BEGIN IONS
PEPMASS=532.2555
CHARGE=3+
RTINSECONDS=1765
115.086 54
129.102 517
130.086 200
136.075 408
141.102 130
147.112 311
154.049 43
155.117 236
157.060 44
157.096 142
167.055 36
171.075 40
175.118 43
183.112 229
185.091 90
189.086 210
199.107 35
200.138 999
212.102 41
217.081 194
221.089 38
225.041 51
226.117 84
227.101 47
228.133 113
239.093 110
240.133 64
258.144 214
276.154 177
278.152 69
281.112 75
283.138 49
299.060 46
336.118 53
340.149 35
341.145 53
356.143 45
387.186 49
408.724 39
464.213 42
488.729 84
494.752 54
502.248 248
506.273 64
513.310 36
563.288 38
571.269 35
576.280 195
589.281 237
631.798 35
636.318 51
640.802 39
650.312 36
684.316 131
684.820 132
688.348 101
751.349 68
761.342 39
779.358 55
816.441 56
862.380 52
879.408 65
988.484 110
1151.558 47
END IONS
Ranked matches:
- NISEYGDKVSPEEK | 99%
Mods: none
Formula: C68H107N17O27
Theoretical neutral mass: 1593.7522 Da
Intensity explained: 72%
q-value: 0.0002
Protein: Chaperone protein DnaK (dnaK, A0A0K2GDF1)
Location: 544-557
Species: Nitrospira moscoviensis
Residues the ladder does not order: N1-I2, G6-D7, P11-E12
Assignments: 129.102 [y1-18], 130.086 [y1-17], 136.075 [immonium Y], 147.112 [y1], 157.096 [internal SP-28], 185.091 [internal SP], 189.086 [internal SE-28], 199.107 [internal PE-28], 200.138 [a2], 217.081 [internal SE], 221.089 [internal YG], 227.101 [internal PE], 228.133 [b2], 258.144 [y2-18], 276.154 [y2], 336.118 [internal YGD], 356.143 [internal PEE], 387.186 [y3-18], 408.724 [y7^2], 464.213 [internal YGDK], 494.752 [y9^2], 502.248 [y4], 571.269 [y5-18], 576.280 [y10^2], 589.281 [y5], 631.798 [y11-18^2], 640.802 [y11^2], 684.316 [y12^2], 684.820 [y12^2 M+1], 688.348 [y6], 816.441 [y7], 988.484 [y9], 1151.558 [y10]

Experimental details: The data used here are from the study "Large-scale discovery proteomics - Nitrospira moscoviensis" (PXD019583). The sample originates from Nitrospira moscoviensis. Sample conditions: run type: fraction series; strain: M-1; genome: NZ_CP011801.1; material: cells; medium: NOB mineral salts medium with nitrite; setting: membrane bioreactor, steady state; extract: soluble protein fraction, high pH reversed-phase fractionated; fraction: high pH fraction 2. The protease used was trypsin. What were the spectra measured on? Q Exactive.